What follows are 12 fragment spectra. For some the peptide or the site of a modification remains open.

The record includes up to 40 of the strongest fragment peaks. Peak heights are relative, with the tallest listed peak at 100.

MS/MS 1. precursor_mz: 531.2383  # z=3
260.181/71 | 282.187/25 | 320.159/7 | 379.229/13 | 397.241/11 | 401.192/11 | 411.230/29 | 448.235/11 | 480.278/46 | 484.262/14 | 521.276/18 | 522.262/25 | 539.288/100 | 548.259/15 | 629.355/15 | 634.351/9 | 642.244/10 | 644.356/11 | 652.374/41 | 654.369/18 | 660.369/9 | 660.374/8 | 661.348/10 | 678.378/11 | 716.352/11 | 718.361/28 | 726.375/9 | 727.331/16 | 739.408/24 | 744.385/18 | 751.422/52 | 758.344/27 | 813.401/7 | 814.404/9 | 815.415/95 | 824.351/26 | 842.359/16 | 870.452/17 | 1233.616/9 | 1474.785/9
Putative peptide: TK[+4.0251]DS[+79.9663]GS[+79.9663]ISLQETR[+6.0201] [40%]; else T[+79.9663]K[+4.0251]DSGS[+79.9663]ISLQETR[+6.0201] [40%]; else T[+79.9663]K[+4.0251]DS[+79.9663]GSISLQETR[+6.0201] [20%]
The site of the modification is ambiguous.
Observed mass: 1590.693 Da
Peak labels (best match):
260.181/71 [unknown] | 282.187/25 [y2] | 320.159/7 [unknown] | 379.229/13 [unknown] | 397.241/11 [unknown] | 401.192/11 [unknown] | 411.230/29 [y3] | 448.235/11 [unknown] | 480.278/46 [unknown] | 484.262/14 [unknown] | 521.276/18 [y4-H2O] | 522.262/25 [y4-NH3] | 539.288/100 [y4] | 548.259/15 [unknown] | 629.355/15 [unknown] | 634.351/9 [unknown] | 642.244/10 [b6-H3PO4] | 644.356/11 [unknown] | 652.374/41 [y5] | 654.369/18 [unknown] | 660.369/9 [unknown] | 660.374/8 [unknown] | 661.348/10 [unknown] | 678.378/11 [unknown] | 716.352/11 [unknown] | 718.361/28 [unknown] | 726.375/9 [unknown] | 727.331/16 [unknown] | 739.408/24 [y6] | 744.385/18 [unknown] | 751.422/52 [unknown] | 758.344/27 [unknown] | 813.401/7 [unknown] | 814.404/9 [unknown] | 815.415/95 [unknown] | 824.351/26 [unknown] | 842.359/16 [b8-H3PO4] | 870.452/17 [unknown] | 1233.616/9 [unknown] | 1474.785/9 [unknown]

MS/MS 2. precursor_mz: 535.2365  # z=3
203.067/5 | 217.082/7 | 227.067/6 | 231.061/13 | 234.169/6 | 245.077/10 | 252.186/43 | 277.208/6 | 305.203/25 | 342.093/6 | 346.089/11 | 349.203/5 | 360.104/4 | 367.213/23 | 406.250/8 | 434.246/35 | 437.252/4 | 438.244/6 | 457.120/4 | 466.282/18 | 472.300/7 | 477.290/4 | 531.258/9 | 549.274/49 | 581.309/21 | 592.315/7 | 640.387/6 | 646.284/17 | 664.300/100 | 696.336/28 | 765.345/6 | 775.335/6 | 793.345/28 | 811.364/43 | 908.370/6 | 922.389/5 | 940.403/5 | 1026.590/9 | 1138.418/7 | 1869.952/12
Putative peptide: R[+6.0201]AAEDDEDDDVDTK[+4.0251] [99%]
Observed mass: 1602.688 Da
Peak labels:
203.067/5 [int. DD-CO] | 217.082/7 [int. DT] | 227.067/6 [int. ED-H2O] | 231.061/13 [int. DD] | 234.169/6 [unknown] | 245.077/10 [int. ED] | 252.186/43 [y2] | 277.208/6 [a3] | 305.203/25 [b3] | 342.093/6 [int. EDD-H2O] | 346.089/11 [int. DDD] | 349.203/5 [y3-H2O] | 360.104/4 [int. EDD] | 367.213/23 [y3] | 406.250/8 [a4] | 434.246/35 [b4] | 437.252/4 [unknown] | 438.244/6 [unknown] | 457.120/4 [unknown] | 466.282/18 [y4] | 472.300/7 [unknown] | 477.290/4 [unknown] | 531.258/9 [b5-H2O] | 549.274/49 [b5] | 581.309/21 [y5] | 592.315/7 [unknown] | 640.387/6 [unknown] | 646.284/17 [b6-H2O] | 664.300/100 [b6] | 696.336/28 [y6] | 765.345/6 [a7] | 775.335/6 [b7-H2O] | 793.345/28 [b7] | 811.364/43 [y7] | 908.370/6 [b8] | 922.389/5 [y8-H2O] | 940.403/5 [y8] | 1026.590/9 [unknown] | 1138.418/7 [b10] | 1869.952/12 [unknown]

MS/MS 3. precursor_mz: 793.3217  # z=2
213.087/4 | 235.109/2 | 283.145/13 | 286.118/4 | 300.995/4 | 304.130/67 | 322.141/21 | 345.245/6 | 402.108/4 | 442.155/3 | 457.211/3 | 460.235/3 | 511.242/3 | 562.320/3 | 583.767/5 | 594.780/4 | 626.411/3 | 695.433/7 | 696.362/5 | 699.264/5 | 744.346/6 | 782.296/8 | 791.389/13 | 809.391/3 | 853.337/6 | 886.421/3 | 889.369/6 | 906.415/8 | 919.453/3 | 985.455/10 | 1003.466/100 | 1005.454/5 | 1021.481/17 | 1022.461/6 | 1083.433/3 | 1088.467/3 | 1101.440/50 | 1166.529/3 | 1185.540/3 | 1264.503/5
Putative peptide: SSFYPDGGDQET[+79.9663]AK[+4.0251] [90%]
Observed mass: 1584.629 Da
Peak labels:
213.087/4 [int. PD] | 235.109/2 [int. SF] | 283.145/13 [unknown] | 286.118/4 [unknown] | 300.995/4 [unknown] | 304.130/67 [b3-H2O] | 322.141/21 [b3] | 345.245/6 [unknown] | 402.108/4 [unknown] | 442.155/3 [int. PDGGD] | 457.211/3 [unknown] | 460.235/3 [unknown] | 511.242/3 [unknown] | 562.320/3 [y5-H3PO4] | 583.767/5 [y11-H3PO4²⁺] | 594.780/4 [unknown] | 626.411/3 [unknown] | 695.433/7 [unknown] | 696.362/5 [unknown] | 699.264/5 [unknown] | 744.346/6 [precursor-H3PO4²⁺] | 782.296/8 [unknown] | 791.389/13 [y8-H3PO4] | 809.391/3 [unknown] | 853.337/6 [unknown] | 886.421/3 [unknown] | 889.369/6 [y8] | 906.415/8 [y9-H3PO4] | 919.453/3 [unknown] | 985.455/10 [unknown] | 1003.466/100 [y10-H3PO4] | 1005.454/5 [unknown] | 1021.481/17 [unknown] | 1022.461/6 [unknown] | 1083.433/3 [y10-H2O] | 1088.467/3 [unknown] | 1101.440/50 [y10] | 1166.529/3 [y11-H3PO4] | 1185.540/3 [unknown] | 1264.503/5 [y11]

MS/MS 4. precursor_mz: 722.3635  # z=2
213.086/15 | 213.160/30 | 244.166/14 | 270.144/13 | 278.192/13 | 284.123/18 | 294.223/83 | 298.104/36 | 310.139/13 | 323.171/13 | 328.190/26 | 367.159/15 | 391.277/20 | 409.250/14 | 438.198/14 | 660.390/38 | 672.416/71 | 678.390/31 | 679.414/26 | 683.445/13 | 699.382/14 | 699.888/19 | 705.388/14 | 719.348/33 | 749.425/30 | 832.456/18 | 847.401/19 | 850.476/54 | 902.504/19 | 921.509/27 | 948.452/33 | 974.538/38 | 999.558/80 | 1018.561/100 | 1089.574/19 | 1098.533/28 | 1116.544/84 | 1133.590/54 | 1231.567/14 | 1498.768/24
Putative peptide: VIDPATATS[+79.9663]VDLR[+6.0201] [55%]; else VIDPATAT[+79.9663]SVDLR[+6.0201] [45%]
The site of the modification is ambiguous.
Observed mass: 1442.712 Da
Peak labels (best match):
213.086/15 [int. DP] | 213.160/30 [b2] | 244.166/14 [unknown] | 270.144/13 [int. PAT] | 278.192/13 [unknown] | 284.123/18 [int. DPA] | 294.223/83 [y2] | 298.104/36 [unknown] | 310.139/13 [unknown] | 323.171/13 [unknown] | 328.190/26 [b3] | 367.159/15 [unknown] | 391.277/20 [unknown] | 409.250/14 [y3] | 438.198/14 [unknown] | 660.390/38 [unknown] | 672.416/71 [unknown] | 678.390/31 [y6-H3PO4] | 679.414/26 [unknown] | 683.445/13 [unknown] | 699.382/14 [unknown] | 699.888/19 [unknown] | 705.388/14 [unknown] | 719.348/33 [unknown] | 749.425/30 [y7-H3PO4] | 832.456/18 [unknown] | 847.401/19 [y7] | 850.476/54 [y8-H3PO4] | 902.504/19 [unknown] | 921.509/27 [y9-H3PO4] | 948.452/33 [y8] | 974.538/38 [unknown] | 999.558/80 [unknown] | 1018.561/100 [y10-H3PO4] | 1089.574/19 [unknown] | 1098.533/28 [y10-H2O] | 1116.544/84 [y10] | 1133.590/54 [y11-H3PO4] | 1231.567/14 [y11] | 1498.768/24 [unknown]

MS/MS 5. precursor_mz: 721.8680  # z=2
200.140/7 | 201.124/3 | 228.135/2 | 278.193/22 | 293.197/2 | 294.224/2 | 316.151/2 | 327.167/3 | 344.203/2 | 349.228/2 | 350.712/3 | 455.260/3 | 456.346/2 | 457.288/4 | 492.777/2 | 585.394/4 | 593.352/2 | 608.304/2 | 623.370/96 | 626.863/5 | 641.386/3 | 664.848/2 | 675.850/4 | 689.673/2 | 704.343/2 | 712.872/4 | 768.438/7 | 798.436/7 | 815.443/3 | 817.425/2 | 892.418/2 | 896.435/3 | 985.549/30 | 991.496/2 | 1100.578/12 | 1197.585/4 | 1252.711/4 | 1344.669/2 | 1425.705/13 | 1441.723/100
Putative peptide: NLDDGIDDER[+6.0201]LR[+6.0201] [99%]
Observed mass: 1441.721 Da
Peak labels:
200.140/7 [a2] | 201.124/3 [unknown] | 228.135/2 [b2] | 278.193/22 [unknown] | 293.197/2 [unknown] | 294.224/2 [y2] | 316.151/2 [unknown] | 327.167/3 [unknown] | 344.203/2 [unknown] | 349.228/2 [unknown] | 350.712/3 [unknown] | 455.260/3 [unknown] | 456.346/2 [y3] | 457.288/4 [unknown] | 492.777/2 [unknown] | 585.394/4 [y4] | 593.352/2 [unknown] | 608.304/2 [y10²⁺] | 623.370/96 [unknown] | 626.863/5 [unknown] | 641.386/3 [unknown] | 664.848/2 [y11²⁺] | 675.850/4 [unknown] | 689.673/2 [unknown] | 704.343/2 [unknown] | 712.872/4 [unknown] | 768.438/7 [unknown] | 798.436/7 [unknown] | 815.443/3 [y6] | 817.425/2 [unknown] | 892.418/2 [unknown] | 896.435/3 [unknown] | 985.549/30 [y8] | 991.496/2 [unknown] | 1100.578/12 [y9] | 1197.585/4 [y10-H2O] | 1252.711/4 [unknown] | 1344.669/2 [unknown] | 1425.705/13 [unknown] | 1441.723/100 [unknown]

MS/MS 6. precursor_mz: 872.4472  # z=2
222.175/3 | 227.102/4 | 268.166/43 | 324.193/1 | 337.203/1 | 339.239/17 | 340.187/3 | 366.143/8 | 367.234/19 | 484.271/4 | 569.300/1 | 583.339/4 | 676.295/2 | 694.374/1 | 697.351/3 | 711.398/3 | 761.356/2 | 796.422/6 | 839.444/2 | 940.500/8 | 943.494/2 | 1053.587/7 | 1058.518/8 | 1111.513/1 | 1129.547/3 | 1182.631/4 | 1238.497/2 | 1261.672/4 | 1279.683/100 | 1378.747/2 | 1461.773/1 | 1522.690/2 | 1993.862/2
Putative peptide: ALT[+79.9663]VPELTQQVFDAK[+4.0251] [99%]
Observed mass: 1742.880 Da
Peak labels:
222.175/3 [y2] | 227.102/4 [int. PE] | 268.166/43 [b3-H3PO4] | 324.193/1 [unknown] | 337.203/1 [y3] | 339.239/17 [unknown] | 340.187/3 [int. PEL] | 366.143/8 [b3] | 367.234/19 [b4-H3PO4] | 484.271/4 [y4] | 569.300/1 [unknown] | 583.339/4 [y5] | 676.295/2 [unknown] | 694.374/1 [y6-NH3] | 697.351/3 [int. PELTQQ] | 711.398/3 [y6] | 761.356/2 [unknown] | 796.422/6 [unknown] | 839.444/2 [unknown] | 940.500/8 [y8] | 943.494/2 [unknown] | 1053.587/7 [y9] | 1058.518/8 [unknown] | 1111.513/1 [unknown] | 1129.547/3 [unknown] | 1182.631/4 [y10] | 1238.497/2 [unknown] | 1261.672/4 [y11-H2O] | 1279.683/100 [y11] | 1378.747/2 [y12] | 1461.773/1 [unknown] | 1522.690/2 [unknown] | 1993.862/2 [unknown]

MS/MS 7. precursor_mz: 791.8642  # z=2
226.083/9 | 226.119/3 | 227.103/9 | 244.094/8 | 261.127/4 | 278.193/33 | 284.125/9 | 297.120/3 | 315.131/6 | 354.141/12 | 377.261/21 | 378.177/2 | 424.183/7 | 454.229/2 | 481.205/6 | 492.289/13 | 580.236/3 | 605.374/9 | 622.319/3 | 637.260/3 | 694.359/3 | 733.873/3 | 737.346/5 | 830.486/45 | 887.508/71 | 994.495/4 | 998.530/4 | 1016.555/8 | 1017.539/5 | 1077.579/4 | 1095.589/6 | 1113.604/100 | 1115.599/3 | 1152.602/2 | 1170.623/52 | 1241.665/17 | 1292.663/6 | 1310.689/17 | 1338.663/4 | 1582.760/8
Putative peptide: SSS[+79.9663]AGPEGPQLDVPR[+6.0201] [55%]; else S[+79.9663]SSAGPEGPQLDVPR[+6.0201] [20%]; else SS[+79.9663]SAGPEGPQLDVPR[+6.0201] [20%]
The site of the modification is ambiguous.
Observed mass: 1581.714 Da
Peak labels (best match):
226.083/9 [unknown] | 226.119/3 [int. PQ] | 227.103/9 [int. PE] | 244.094/8 [b3-H3PO4] | 261.127/4 [unknown] | 278.193/33 [y2] | 284.125/9 [int. GPE] | 297.120/3 [unknown] | 315.131/6 [b4-H3PO4] | 354.141/12 [unknown] | 377.261/21 [y3] | 378.177/2 [unknown] | 424.183/7 [unknown] | 454.229/2 [int. PQLD] | 481.205/6 [unknown] | 492.289/13 [y4] | 580.236/3 [unknown] | 605.374/9 [y5] | 622.319/3 [int. PEGPQL] | 637.260/3 [unknown] | 694.359/3 [unknown] | 733.873/3 [unknown] | 737.346/5 [unknown] | 830.486/45 [y7] | 887.508/71 [y8] | 994.495/4 [unknown] | 998.530/4 [unknown] | 1016.555/8 [y9] | 1017.539/5 [unknown] | 1077.579/4 [unknown] | 1095.589/6 [y10-H2O] | 1113.604/100 [y10] | 1115.599/3 [unknown] | 1152.602/2 [unknown] | 1170.623/52 [y11] | 1241.665/17 [y12] | 1292.663/6 [unknown] | 1310.689/17 [y13-H3PO4] | 1338.663/4 [unknown] | 1582.760/8 [unknown]

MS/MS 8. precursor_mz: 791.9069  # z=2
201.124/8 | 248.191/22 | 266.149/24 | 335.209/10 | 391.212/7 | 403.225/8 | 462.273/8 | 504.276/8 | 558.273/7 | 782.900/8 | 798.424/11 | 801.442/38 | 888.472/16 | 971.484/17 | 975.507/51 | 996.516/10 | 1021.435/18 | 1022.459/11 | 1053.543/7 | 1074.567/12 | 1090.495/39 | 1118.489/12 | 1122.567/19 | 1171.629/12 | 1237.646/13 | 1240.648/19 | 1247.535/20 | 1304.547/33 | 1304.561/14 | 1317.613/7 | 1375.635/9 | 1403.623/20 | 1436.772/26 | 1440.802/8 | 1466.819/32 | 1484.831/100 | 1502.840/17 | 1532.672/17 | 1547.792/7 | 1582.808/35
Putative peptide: R[+6.0201]QSMAFS[+79.9663]ILNTPK[+4.0251] [25%]; else R[+6.0201]QS[+79.9663]MAFSILNTPK[+4.0251] [10%]
The site of the modification is ambiguous.
Observed mass: 1581.799 Da
Peak labels (best match):
201.124/8 [unknown] | 248.191/22 [y2] | 266.149/24 [unknown] | 335.209/10 [unknown] | 391.212/7 [unknown] | 403.225/8 [unknown] | 462.273/8 [unknown] | 504.276/8 [unknown] | 558.273/7 [unknown] | 782.900/8 [precursor-H2O²⁺] | 798.424/11 [unknown] | 801.442/38 [unknown] | 888.472/16 [unknown] | 971.484/17 [unknown] | 975.507/51 [unknown] | 996.516/10 [unknown] | 1021.435/18 [unknown] | 1022.459/11 [unknown] | 1053.543/7 [unknown] | 1074.567/12 [y9] | 1090.495/39 [unknown] | 1118.489/12 [unknown] | 1122.567/19 [unknown] | 1171.629/12 [unknown] | 1237.646/13 [b11-H3PO4] | 1240.648/19 [unknown] | 1247.535/20 [unknown] | 1304.547/33 [unknown] | 1304.561/14 [unknown] | 1317.613/7 [b11-H2O] | 1375.635/9 [unknown] | 1403.623/20 [unknown] | 1436.772/26 [unknown] | 1440.802/8 [unknown] | 1466.819/32 [unknown] | 1484.831/100 [unknown] | 1502.840/17 [unknown] | 1532.672/17 [unknown] | 1547.792/7 [unknown] | 1582.808/35 [precursor]

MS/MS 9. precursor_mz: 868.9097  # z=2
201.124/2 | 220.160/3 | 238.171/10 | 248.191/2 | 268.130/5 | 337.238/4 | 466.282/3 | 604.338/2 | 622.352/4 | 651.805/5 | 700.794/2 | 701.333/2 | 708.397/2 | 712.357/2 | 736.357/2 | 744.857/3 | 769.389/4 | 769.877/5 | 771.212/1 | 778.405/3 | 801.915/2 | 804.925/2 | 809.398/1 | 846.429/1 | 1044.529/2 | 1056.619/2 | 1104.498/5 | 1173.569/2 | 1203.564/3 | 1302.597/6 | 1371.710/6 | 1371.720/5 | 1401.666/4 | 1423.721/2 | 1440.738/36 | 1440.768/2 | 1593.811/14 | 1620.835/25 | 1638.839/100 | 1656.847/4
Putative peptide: T[+79.9663]PSEADR[+6.0201]WLEEVSK[+4.0251] [80%]; else TPS[+79.9663]EADR[+6.0201]WLEEVSK[+4.0251] [20%]
The site of the modification is ambiguous.
Observed mass: 1735.805 Da
Peak labels (best match):
201.124/2 [unknown] | 220.160/3 [y2-H2O] | 238.171/10 [y2] | 248.191/2 [unknown] | 268.130/5 [b3-H3PO4] | 337.238/4 [y3] | 466.282/3 [y4] | 604.338/2 [unknown] | 622.352/4 [unknown] | 651.805/5 [b11-H3PO4²⁺] | 700.794/2 [b11²⁺] | 701.333/2 [b12-H3PO4²⁺] | 708.397/2 [unknown] | 712.357/2 [unknown] | 736.357/2 [unknown] | 744.857/3 [b13-H3PO4²⁺] | 769.389/4 [y13-H2O²⁺] | 769.877/5 [unknown] | 771.212/1 [unknown] | 778.405/3 [y13²⁺] | 801.915/2 [unknown] | 804.925/2 [unknown] | 809.398/1 [unknown] | 846.429/1 [unknown] | 1044.529/2 [b9-H3PO4] | 1056.619/2 [y8] | 1104.498/5 [unknown] | 1173.569/2 [b10-H3PO4] | 1203.564/3 [unknown] | 1302.597/6 [b11-H3PO4] | 1371.710/6 [y11] | 1371.720/5 [unknown] | 1401.666/4 [b12-H3PO4] | 1423.721/2 [unknown] | 1440.738/36 [y12-H2O] | 1440.768/2 [unknown] | 1593.811/14 [unknown] | 1620.835/25 [unknown] | 1638.839/100 [unknown] | 1656.847/4 [unknown]

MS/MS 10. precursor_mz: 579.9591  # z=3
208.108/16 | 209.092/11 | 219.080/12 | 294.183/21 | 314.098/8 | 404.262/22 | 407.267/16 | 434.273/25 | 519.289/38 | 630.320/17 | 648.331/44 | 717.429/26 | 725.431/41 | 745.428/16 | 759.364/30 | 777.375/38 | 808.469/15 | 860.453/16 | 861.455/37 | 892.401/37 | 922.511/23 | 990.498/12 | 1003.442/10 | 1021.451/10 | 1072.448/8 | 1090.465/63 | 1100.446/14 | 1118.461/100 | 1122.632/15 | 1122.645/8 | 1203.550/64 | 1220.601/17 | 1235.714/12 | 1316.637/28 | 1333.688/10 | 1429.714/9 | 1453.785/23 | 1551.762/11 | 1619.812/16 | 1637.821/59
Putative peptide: SVSMLSLNT[+79.9663]PNSNR[+6.0201]K[+4.0251] [90%]
Observed mass: 1736.855 Da
Peak labels:
208.108/16 [unknown] | 209.092/11 [unknown] | 219.080/12 [unknown] | 294.183/21 [unknown] | 314.098/8 [unknown] | 404.262/22 [unknown] | 407.267/16 [unknown] | 434.273/25 [unknown] | 519.289/38 [unknown] | 630.320/17 [unknown] | 648.331/44 [unknown] | 717.429/26 [unknown] | 725.431/41 [y6] | 745.428/16 [unknown] | 759.364/30 [unknown] | 777.375/38 [unknown] | 808.469/15 [y7-H3PO4] | 860.453/16 [unknown] | 861.455/37 [unknown] | 892.401/37 [unknown] | 922.511/23 [y8-H3PO4] | 990.498/12 [unknown] | 1003.442/10 [y8-NH3] | 1021.451/10 [unknown] | 1072.448/8 [unknown] | 1090.465/63 [unknown] | 1100.446/14 [unknown] | 1118.461/100 [unknown] | 1122.632/15 [y10-H3PO4] | 1122.645/8 [unknown] | 1203.550/64 [unknown] | 1220.601/17 [y10] | 1235.714/12 [y11-H3PO4] | 1316.637/28 [y11-NH3] | 1333.688/10 [y11] | 1429.714/9 [unknown] | 1453.785/23 [y13-H3PO4] | 1551.762/11 [y13] | 1619.812/16 [unknown] | 1637.821/59 [unknown]

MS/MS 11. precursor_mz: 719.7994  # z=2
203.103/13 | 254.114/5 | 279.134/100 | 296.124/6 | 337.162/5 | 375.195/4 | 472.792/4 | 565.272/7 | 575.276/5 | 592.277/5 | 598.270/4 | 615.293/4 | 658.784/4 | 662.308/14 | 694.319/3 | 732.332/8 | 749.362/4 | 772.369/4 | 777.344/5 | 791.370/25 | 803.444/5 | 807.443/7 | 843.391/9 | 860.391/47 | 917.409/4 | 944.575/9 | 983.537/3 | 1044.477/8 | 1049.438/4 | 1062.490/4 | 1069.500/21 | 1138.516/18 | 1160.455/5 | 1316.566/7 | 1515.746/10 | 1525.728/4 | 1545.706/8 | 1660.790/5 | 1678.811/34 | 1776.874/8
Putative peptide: TTS[+79.9663]PEEVHAQPY [75%]
Observed mass: 1437.584 Da
Peak labels:
203.103/13 [b2] | 254.114/5 [unknown] | 279.134/100 [y2] | 296.124/6 [unknown] | 337.162/5 [int. HAQ] | 375.195/4 [unknown] | 472.792/4 [unknown] | 565.272/7 [unknown] | 575.276/5 [unknown] | 592.277/5 [int. PEEVH] | 598.270/4 [y5-NH3] | 615.293/4 [y5] | 658.784/4 [unknown] | 662.308/14 [unknown] | 694.319/3 [unknown] | 732.332/8 [unknown] | 749.362/4 [unknown] | 772.369/4 [unknown] | 777.344/5 [unknown] | 791.370/25 [unknown] | 803.444/5 [unknown] | 807.443/7 [unknown] | 843.391/9 [y7] | 860.391/47 [unknown] | 917.409/4 [unknown] | 944.575/9 [unknown] | 983.537/3 [unknown] | 1044.477/8 [unknown] | 1049.438/4 [unknown] | 1062.490/4 [b10-H3PO4] | 1069.500/21 [y9] | 1138.516/18 [y10-H3PO4] | 1160.455/5 [b10] | 1316.566/7 [unknown] | 1515.746/10 [unknown] | 1525.728/4 [unknown] | 1545.706/8 [unknown] | 1660.790/5 [unknown] | 1678.811/34 [unknown] | 1776.874/8 [unknown]

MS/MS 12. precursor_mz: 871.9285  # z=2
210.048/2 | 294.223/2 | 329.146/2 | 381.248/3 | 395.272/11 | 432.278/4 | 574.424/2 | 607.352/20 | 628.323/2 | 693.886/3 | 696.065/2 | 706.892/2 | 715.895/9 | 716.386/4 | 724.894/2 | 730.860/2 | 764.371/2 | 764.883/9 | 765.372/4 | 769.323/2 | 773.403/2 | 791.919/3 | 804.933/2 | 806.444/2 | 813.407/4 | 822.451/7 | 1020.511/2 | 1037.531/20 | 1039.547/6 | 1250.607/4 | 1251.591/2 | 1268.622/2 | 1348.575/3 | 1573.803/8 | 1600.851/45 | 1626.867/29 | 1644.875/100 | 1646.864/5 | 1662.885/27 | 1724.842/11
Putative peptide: VDNLTYR[+6.0201]TS[+79.9663]PDTLR[+6.0201] [85%]; else VDNLTYR[+6.0201]T[+79.9663]SPDTLR[+6.0201] [5%]; else VDNLT[+79.9663]YR[+6.0201]TSPDTLR[+6.0201] [5%]
The site of the modification is ambiguous.
Observed mass: 1741.842 Da
Peak labels (best match):
210.048/2 [unknown] | 294.223/2 [y2] | 329.146/2 [b3] | 381.248/3 [unknown] | 395.272/11 [y3] | 432.278/4 [unknown] | 574.424/2 [unknown] | 607.352/20 [y5] | 628.323/2 [unknown] | 693.886/3 [unknown] | 696.065/2 [unknown] | 706.892/2 [unknown] | 715.895/9 [y12-H3PO4²⁺] | 716.386/4 [unknown] | 724.894/2 [unknown] | 730.860/2 [unknown] | 764.371/2 [unknown] | 764.883/9 [y12²⁺] | 765.372/4 [unknown] | 769.323/2 [unknown] | 773.403/2 [y13-H3PO4²⁺] | 791.919/3 [unknown] | 804.933/2 [unknown] | 806.444/2 [unknown] | 813.407/4 [unknown] | 822.451/7 [unknown] | 1020.511/2 [unknown] | 1037.531/20 [y8] | 1039.547/6 [unknown] | 1250.607/4 [b11-H3PO4] | 1251.591/2 [unknown] | 1268.622/2 [unknown] | 1348.575/3 [b11] | 1573.803/8 [unknown] | 1600.851/45 [unknown] | 1626.867/29 [unknown] | 1644.875/100 [unknown] | 1646.864/5 [unknown] | 1662.885/27 [unknown] | 1724.842/11 [unknown]

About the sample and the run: Taxonomy: Homo sapiens. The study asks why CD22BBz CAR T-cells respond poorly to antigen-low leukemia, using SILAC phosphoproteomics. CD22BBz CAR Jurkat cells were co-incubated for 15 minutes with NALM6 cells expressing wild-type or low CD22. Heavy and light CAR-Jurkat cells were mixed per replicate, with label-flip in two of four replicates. Protease for the digest: trypsin. MS used: Q Exactive HF-X. These are deconvoluted peaks, so an ion of higher charge, the precursor included, can appear at its 1+ m/z.